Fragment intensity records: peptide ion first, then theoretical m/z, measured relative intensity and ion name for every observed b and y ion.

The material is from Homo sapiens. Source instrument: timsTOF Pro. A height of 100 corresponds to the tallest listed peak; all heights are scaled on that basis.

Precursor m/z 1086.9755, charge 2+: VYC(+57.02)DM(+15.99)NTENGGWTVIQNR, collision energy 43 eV
[417.220,100.0] [y3]
[530.305,86.5] [y4]
[629.373,39.5] [y5]
[730.421,61.1] [y6]
[799.275,4.9] [b6]
[900.323,41.6] [b7]
[916.500,26.0] [y7]
[973.521,32.4] [y8]
[1029.365,44.9] [b8]
[1030.543,37.8] [y9]
[1144.586,28.1] [y10]
[1200.430,11.4] [b10]
[1443.530,34.6] [b12]

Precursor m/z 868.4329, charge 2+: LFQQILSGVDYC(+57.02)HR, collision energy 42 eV
[389.218,28.1] [b3]
[472.209,44.9] [y3]
[517.277,100.0] [b4]
[630.361,83.8] [b5]
[635.272,45.4] [y4]
[743.445,61.1] [b6]
[750.299,82.7] [y5]
[830.477,35.7] [b7]
[849.367,14.1] [y6]
[906.389,41.1] [y7]
[993.421,63.2] [y8]
[1106.505,69.7] [y9]
[1219.589,23.8] [y10]
[1347.647,59.5] [y11]

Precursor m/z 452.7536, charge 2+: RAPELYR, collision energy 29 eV
[325.198,26.7] [b3]
[338.182,40.7] [y2]
[451.266,14.0] [y3]
[454.241,71.6] [b4]
[567.325,32.1] [b5]
[580.309,20.7] [y4]
[677.362,100.0] [y5]
[730.388,20.9] [b6]
[748.399,27.4] [y6]

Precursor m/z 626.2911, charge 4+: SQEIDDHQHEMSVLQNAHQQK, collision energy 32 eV
[345.140,42.9] [b3]
[363.188,78.0] [y6++]
[403.230,57.1] [y3]
[427.217,100.0] [y7++]
[477.202,23.7] [b8++]
[483.759,74.6] [y8++]
[540.289,24.3] [y4]
[576.810,79.6] [y10++]
[610.252,6.2] [b10++]
[611.326,34.5] [y5]
[642.330,50.8] [y11++]
[719.289,46.3] [b12++]
[725.369,42.9] [y6]
[775.381,10.7] [y13++]
[825.337,24.9] [b7]
[825.365,45.2] [b14++]
[839.410,44.1] [y14++]
[853.427,26.0] [y7]
[966.512,31.1] [y8]
[1022.966,54.2] [y17++]
[1065.580,25.4] [y9]
[1152.612,48.6] [y10]
[1178.522,38.4] [b20++]
[1283.652,36.7] [y11]

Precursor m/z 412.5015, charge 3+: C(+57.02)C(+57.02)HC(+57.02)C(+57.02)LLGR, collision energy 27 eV
[232.140,37.4] [y2]
[321.069,46.0] [b2]
[345.224,55.0] [y3]
[458.127,100.0] [b3]
[458.309,40.4] [y4]
[618.158,58.6] [b4]
[618.339,42.9] [y5]
[778.189,40.4] [b5]
[778.370,46.0] [y6]